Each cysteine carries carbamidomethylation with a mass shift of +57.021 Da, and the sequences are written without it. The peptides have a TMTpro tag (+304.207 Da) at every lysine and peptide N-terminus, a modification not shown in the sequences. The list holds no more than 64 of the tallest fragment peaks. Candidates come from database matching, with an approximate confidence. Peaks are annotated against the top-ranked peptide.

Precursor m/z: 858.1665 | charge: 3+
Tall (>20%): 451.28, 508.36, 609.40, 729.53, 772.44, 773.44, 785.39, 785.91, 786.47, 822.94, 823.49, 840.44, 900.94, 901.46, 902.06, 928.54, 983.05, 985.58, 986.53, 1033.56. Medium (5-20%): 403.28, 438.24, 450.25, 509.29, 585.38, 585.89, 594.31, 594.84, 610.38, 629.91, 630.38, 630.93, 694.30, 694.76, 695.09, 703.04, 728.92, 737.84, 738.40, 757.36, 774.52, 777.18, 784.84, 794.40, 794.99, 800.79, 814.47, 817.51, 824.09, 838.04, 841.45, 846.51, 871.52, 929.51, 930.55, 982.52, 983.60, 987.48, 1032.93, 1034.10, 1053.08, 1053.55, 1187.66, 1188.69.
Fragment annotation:
451.28  y1 +K
508.36  y2 +G
609.40  y3 +T
772.44  y4 +Y
871.52  y5 +V
928.54  y6 +G
985.58  y7 +G
817.51  b6
1187.66  b10
594.84  b10(2+)
630.38  b11(2+) +A
694.76  b12(2+) +E
738.40  b13(2+) +S
794.40  b14(2+) +I
822.94  b15(2+) +G
901.46  b17(2+) +GV
983.05  b18(2+) +Y
1033.56  b19(2+) +T
585.38  b10-18(2+)
728.92  b13-18(2+)
509.29  y2 13C
610.38  y3 13C
773.44  y4 13C
929.51  y6 13C
986.53  y7 13C
Matches: {"LGLTGALGTVAESIGGVYTGK": "almost certain"}
Modifications: only the fixed ones | Molecular formula: C103[13C]14H196N24[15N]4O35 | Monoisotopic mass: 2571.4769 Da | Precursor mass error: +0.3 ppm | Explained intensity: 53% | Backbone bonds with an ion: 12 of 20 | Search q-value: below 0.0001 | From protein: Phosphoserine phosphatase (KY5_4537c, A0A291QDM8) | Position in protein: 193-213

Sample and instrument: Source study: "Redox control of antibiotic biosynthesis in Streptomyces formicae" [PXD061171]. Species: Streptomyces formicae. Recorded for this sample: material: whole-cell biomass; medium: SFM agar; time: 5 days growth. Proteins were subjected to digestion with trypsin. Instrument: Orbitrap Eclipse, CID. Low-resolution MS/MS; allow 0.5 m/z on fragment masses.